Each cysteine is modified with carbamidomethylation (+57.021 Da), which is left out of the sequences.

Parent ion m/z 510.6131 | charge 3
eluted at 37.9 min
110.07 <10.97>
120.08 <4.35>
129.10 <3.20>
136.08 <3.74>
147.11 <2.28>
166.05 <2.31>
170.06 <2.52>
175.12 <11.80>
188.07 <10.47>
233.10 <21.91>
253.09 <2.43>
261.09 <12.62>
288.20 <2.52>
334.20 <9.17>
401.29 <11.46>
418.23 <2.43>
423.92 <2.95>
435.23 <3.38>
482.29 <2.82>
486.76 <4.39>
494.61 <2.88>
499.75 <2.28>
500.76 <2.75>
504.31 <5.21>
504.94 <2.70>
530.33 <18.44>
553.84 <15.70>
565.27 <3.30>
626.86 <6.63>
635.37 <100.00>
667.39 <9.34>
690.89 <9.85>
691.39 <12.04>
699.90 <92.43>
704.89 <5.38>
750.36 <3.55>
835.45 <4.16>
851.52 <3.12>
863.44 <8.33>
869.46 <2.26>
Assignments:
635.37 y10^2+
699.90 y11^2+
233.10 a2
530.33 y4
553.84 y9^2+
261.09 b2
691.39 y11-NH3^2+
175.12 y1
401.29 y3
110.07 imm(H)
690.89 y11-H2O^2+
667.39 y5
334.20 y5^2+
863.44 b7
626.86 y10-NH3^2+
504.31 y8^2+
835.45 a7
136.08 imm(Y)
750.36 b6
565.27 b9^2+
851.52 y7
423.92 y10^3+
500.76 b8^2+
504.94 precursor-NH3^3+
288.20 y2
Peptide matches:
1) MEYVRALHELIR | very strong
PTMs: none | Elemental formula: C68H112N20O18S | Monoisotopic mass: 1528.8184 Da | Matched intensity: 88% | Neutral mass: 1528.817 Da

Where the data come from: Conditions of this sample: run type: standard. MS/MS fragmentation: HCD. Source: synthetic peptides.